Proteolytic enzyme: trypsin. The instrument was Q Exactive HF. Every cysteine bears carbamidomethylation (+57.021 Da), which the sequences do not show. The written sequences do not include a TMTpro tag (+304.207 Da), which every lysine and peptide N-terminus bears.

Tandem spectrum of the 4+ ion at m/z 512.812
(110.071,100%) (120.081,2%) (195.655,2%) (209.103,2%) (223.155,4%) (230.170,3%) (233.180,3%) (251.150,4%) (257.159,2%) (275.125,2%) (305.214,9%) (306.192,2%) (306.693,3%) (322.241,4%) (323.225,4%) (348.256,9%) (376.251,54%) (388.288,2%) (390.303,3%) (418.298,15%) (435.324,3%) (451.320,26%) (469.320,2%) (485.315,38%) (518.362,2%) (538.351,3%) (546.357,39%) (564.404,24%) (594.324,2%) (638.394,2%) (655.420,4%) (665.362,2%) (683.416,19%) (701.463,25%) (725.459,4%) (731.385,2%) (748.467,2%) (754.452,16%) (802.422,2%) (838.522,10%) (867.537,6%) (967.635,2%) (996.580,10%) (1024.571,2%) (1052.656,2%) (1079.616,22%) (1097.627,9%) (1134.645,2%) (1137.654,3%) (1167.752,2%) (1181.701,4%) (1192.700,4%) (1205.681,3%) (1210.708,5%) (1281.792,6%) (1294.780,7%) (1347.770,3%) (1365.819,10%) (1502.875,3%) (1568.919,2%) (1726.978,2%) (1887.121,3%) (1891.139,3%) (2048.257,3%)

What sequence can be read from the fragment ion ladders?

Taking the precursor at m/z 512.812 with its charge of 4+, we get a neutral mass of 2047.219 Da.

The y series goes from the C-terminus, and its starting value is water plus a proton (19.018):
y1 451.320: +432.302 = K(+304.21)
y2 564.404: +113.084 = L/I
y3 701.463: +137.059 = H
y4 838.522: +137.059 = H
y6 1052.656: +214.134 = a gap that fits L/I + T (order open)
y7 1181.701: +129.045 = E
y8 1294.780: +113.079 = L/I
y9 1365.819: +71.039 = A
y10 1502.875: +137.056 = H
Interval from the last y ion to the full peptide (MH+): 545.35 = a gap that fits L/I + Q, after taking off the terminal +304.21 (order open)

b ladder, starting at 1.007 for a proton, read from the N-terminus:
b1 418.298: +417.291 = L/I with the terminal +304.21
b2 546.357: +128.059 = Q
b3 683.416: +137.059 = H
b4 754.452: +71.036 = A
b5 867.537: +113.085 = L/I
b6 996.580: +129.043 = E
b7 1097.627: +101.047 = T
b8 1210.708: +113.081 = L/I
b9 1347.770: +137.062 = H
Final b -> MH+ less water: 682.45 = a stretch that the mass alone does not identify

Peptide: IQHALETIHHLK | calculated mass: 2047.219 Da. The masses do not tell L from I, so that choice is not read from the ladders.

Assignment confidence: confident
Assignments:
110.071	H immonium
546.357	b2
451.320	y1
701.463	y3
564.404	y2
1079.616	b7-H2O
683.416	b3
754.452	b4
418.298	b1
1365.819	y9
838.522	y4
996.580	b6
305.214	tag ion
1097.627	b7
1294.780	y8
867.537	b5
1210.708	b8
1192.700	b8-H2O
655.420	a3
1181.701	y7
223.155	int IH-CO
251.150	int IH
390.303	a1
1502.875	y10
1347.770	b9
275.125	int HH
518.362	a2
1052.656	y6
209.103	int HA